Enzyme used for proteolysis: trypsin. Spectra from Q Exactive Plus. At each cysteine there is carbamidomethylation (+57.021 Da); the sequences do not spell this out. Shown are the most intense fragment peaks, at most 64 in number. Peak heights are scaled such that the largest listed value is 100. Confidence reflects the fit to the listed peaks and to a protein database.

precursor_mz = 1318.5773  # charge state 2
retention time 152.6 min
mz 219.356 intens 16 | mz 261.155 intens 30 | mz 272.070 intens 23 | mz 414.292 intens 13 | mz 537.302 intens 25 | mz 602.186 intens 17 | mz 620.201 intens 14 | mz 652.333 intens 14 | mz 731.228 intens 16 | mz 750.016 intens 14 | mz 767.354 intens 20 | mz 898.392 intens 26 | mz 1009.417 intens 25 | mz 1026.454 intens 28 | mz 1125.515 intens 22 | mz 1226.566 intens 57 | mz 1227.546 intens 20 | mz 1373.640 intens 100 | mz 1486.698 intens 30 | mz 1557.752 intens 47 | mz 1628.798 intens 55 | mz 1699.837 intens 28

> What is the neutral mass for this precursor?
The neutral mass is 2635.140 Da, from (m/z − 1.00728) × 2.

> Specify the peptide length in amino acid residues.
Peptide length = 24 residues.

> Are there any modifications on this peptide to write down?
No, none to report.

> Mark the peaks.
261.155: y3
272.070: b2-H2O
537.302: y5
602.186: b5-H2O
620.201: b5
652.333: y6
731.228: b6-H2O
767.354: y7
898.392: y8
1009.417: y9-NH3
1026.454: y9
1125.515: y10
1226.566: y11
1373.640: y12
1486.698: y13
1557.752: y14
1628.798: y15
1699.837: y16

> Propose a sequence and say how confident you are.
ECSQDESTAAAIFTVQMDDYLGGK
Conf.: very high, 99%
Also possible: none in contention

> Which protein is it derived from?
Scinderin (Scin, Q60604), residues 69 to 92.

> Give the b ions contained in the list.
b5.

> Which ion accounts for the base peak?
The annotation at m/z 1373.640 is y12, which stands for the last 12 residues (FTVQMDDYLGGK), charge 1+.

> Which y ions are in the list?
y3, y5, y6, y7, y8, y9, y10, y11, y12, y13, y14, y15 and y16.